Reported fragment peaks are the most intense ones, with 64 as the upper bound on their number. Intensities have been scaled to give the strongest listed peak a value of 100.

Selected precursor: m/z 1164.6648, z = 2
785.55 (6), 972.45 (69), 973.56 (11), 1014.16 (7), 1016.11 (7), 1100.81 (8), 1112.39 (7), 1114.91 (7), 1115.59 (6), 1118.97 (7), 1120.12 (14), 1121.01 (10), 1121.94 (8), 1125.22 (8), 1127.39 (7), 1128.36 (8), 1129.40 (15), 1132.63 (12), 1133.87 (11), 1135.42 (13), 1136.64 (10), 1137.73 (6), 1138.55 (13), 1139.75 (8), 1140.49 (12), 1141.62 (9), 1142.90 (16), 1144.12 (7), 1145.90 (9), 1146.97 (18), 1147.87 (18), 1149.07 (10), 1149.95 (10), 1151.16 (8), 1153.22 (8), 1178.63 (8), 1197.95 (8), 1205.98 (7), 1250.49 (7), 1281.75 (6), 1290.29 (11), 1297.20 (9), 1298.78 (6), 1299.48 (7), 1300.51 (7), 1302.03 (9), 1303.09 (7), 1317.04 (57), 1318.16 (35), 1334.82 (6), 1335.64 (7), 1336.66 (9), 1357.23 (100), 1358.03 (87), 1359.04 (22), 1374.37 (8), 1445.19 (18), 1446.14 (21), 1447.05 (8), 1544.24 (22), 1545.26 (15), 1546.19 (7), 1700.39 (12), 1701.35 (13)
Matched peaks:
785.55  b(8)
1129.40  y(21)++
1317.04  y(12)
1318.16  y(12) iso1
1445.19  y(13)
1544.24  y(14)
1545.26  y(14) iso1
1700.39  y(16)
1701.35  y(16) iso1
Likeliest peptide: ATEEVVGVVKPYSITGSLPLIR
Estimated confidence: highly likely
Mods: none | Theoretical neutral mass: 2327.3100 Da | Matched intensity: 20% | Backbone bonds with an ion: 5 of 21 | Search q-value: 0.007 | Measured neutral mass: 2327.315 Da | Order not fixed by the main ion series: T2-V6, G7-V8, P11-R22

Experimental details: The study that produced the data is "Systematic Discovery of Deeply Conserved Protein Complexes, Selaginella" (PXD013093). The biological source of the sample is Selaginella moellendorffii. Sample conditions: run type: fraction series; material: green tissue; extract: native protein extract, size exclusion chromatography; fraction: SEC fraction 23. Digestion was done with trypsin. The instrument was Orbitrap Fusion Lumos. MS2 resolution: low (0.5 m/z tolerance).